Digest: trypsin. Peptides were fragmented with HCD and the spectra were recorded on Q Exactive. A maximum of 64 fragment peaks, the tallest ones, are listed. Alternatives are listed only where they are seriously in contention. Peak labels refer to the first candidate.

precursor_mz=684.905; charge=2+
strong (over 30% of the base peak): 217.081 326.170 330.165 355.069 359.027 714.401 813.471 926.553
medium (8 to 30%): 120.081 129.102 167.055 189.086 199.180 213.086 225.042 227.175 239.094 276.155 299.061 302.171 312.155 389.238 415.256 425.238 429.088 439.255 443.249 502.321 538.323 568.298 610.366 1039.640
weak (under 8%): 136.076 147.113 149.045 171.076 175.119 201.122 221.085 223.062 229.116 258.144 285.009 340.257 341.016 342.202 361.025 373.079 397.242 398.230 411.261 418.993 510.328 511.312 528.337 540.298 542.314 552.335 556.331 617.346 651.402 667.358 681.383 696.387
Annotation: 129.102 y1-18, 147.113 y1, 189.086 a2, 199.180 internal LL-28, 201.122 internal DL-28, 213.086 internal PD, 217.081 b2, 227.175 internal LL, 229.116 internal DL, 258.144 y2-18, 276.155 y2, 302.171 a3, 312.155 b3-18, 326.170 internal PDL, 330.165 b3, 340.257 internal LLL, 342.202 internal DLL, 389.238 y3, 398.230 y7-18^2+, 415.256 a4, 425.238 b4-18, 439.255 internal PDLL, 443.249 b4, 502.321 y4, 511.312 y9-18^2+, 528.337 a5, 538.323 b5-18, 556.331 b5, 568.298 internal PDLLE, 617.346 y5, 696.387 y6-18, 714.401 y6, 813.471 y7, 926.553 y8, 1039.640 y9
Matches:
1. TDLLLVPDLLEK 0.99
Formula: C63H109N13O20
Intensity explained: 65%
Backbone bonds with an ion: 10 of 11
Order not shown by the fragments: T1-D2